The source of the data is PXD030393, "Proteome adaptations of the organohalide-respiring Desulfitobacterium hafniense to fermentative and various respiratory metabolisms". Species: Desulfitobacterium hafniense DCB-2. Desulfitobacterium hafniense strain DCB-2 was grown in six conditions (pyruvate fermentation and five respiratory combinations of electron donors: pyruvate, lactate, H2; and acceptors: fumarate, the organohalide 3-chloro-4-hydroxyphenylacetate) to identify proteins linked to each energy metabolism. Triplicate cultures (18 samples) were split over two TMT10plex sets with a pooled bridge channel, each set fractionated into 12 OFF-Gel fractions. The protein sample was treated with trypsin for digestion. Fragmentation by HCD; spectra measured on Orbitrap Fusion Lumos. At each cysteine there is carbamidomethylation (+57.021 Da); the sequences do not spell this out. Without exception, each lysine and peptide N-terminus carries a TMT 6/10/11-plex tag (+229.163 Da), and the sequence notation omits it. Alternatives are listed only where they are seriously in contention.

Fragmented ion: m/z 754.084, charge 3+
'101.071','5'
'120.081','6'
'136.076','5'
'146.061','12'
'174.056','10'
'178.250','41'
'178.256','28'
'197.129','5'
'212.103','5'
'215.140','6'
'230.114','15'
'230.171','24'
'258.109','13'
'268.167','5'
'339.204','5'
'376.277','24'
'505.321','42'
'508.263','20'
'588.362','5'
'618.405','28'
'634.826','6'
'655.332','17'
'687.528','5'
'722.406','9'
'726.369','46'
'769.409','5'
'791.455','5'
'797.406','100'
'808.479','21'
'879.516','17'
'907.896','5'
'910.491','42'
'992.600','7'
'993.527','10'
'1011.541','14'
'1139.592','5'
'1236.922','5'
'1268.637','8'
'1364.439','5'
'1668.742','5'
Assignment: YDFAALTQELAW[Trp->Kynurenin]IEK - 90%
Mods: oxidation to kynurenine on W12; Molecular formula: C100[13C]8H164N20[15N]2O30; Monoisotopic mass: 2259.2193 Da; Matched intensity: 77%; Backbone bonds with an ion: 13 of 14; Species: Desulfitobacterium hafniense; Observed mass: 2259.230 Da; Order not shown by the fragments: Y1-D2
Fragment annotation:
'101.071','5' (Imm-Q)
'120.081','6' (Imm-F)
'136.076','5' (Imm-Y)
'146.061','12' (?)
'174.056','10' (?)
'178.250','41' (?)
'178.256','28' (?)
'197.129','5' (internal-LT-18)
'212.103','5' (internal-TQ-18)
'215.140','6' (internal-LT)
'230.114','15' (internal-TQ)
'230.171','24' (intact tag)
'258.109','13' (internal-QE)
'268.167','5' (?)
'339.204','5' (?)
'376.277','24' (y1)
'505.321','42' (y2)
'508.263','20' (b2)
'588.362','5' (?)
'618.405','28' (y3)
'634.826','6' (?)
'655.332','17' (b3)
'687.528','5' (?)
'722.406','9' (?)
'726.369','46' (b4)
'769.409','5' (a5)
'791.455','5' (y4-17)
'797.406','100' (b5)
'808.479','21' (y4)
'879.516','17' (y5)
'907.896','5' (?)
'910.491','42' (b6)
'992.600','7' (y6)
'993.527','10' (b7-18)
'1011.541','14' (b7)
'1139.592','5' (b8)
'1236.922','5' (?)
'1268.637','8' (b9)
'1364.439','5' (?)
'1668.742','5' (?)